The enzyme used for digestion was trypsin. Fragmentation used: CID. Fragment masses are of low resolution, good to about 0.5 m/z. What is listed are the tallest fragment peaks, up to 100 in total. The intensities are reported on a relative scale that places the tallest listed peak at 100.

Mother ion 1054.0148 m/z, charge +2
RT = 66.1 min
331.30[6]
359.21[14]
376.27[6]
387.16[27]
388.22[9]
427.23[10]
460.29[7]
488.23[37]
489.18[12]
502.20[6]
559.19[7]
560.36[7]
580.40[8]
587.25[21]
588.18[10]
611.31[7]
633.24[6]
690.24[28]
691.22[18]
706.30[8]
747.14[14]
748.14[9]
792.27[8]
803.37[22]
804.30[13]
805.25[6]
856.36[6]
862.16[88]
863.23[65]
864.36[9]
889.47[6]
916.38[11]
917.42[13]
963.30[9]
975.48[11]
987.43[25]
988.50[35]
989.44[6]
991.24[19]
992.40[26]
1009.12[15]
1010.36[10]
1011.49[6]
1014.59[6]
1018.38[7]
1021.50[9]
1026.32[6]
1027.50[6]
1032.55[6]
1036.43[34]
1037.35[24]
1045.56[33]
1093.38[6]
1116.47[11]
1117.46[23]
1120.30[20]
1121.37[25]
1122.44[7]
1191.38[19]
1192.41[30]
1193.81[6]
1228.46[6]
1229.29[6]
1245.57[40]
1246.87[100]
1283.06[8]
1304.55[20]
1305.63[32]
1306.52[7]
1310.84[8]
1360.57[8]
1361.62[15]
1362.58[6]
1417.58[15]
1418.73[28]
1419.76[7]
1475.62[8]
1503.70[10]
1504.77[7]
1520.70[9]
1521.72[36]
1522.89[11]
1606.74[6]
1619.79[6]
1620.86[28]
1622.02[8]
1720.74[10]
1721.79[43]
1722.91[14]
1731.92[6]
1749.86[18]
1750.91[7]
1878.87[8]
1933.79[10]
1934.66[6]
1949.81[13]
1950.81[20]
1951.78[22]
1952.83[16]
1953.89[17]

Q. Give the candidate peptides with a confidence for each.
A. {"[+229.1629]-EEVC[+57.0215]DEEALLGMDLVR": "very strong, 99%"}

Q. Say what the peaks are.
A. 387.16: y3, 502.20: y4, 633.24: y5, 690.24: y6, 803.37: y7, 916.38: y8, 987.43: y9, 1116.47: y10, 1245.57: y11, 1360.57: y12, 1520.70: y13, 1619.79: y14, 359.21: b1, 488.23: b2, 587.25: b3, 747.14: b4, 862.16: b5, 991.24: b6, 1120.30: b7, 1191.38: b8, 1304.55: b9, 1417.58: b10, 1720.74: b13, 1228.46: y11-NH3, 460.29: a2, 963.30: a6, 388.22: y3 M+1, 489.18: b2 M+1, 588.18: b3 M+1, 804.30: y7 M+1

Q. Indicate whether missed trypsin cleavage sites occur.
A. Missed sites: 0.

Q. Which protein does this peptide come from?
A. Secernin-3 (SCRN3, Q0VDG4), residues 99 to 114.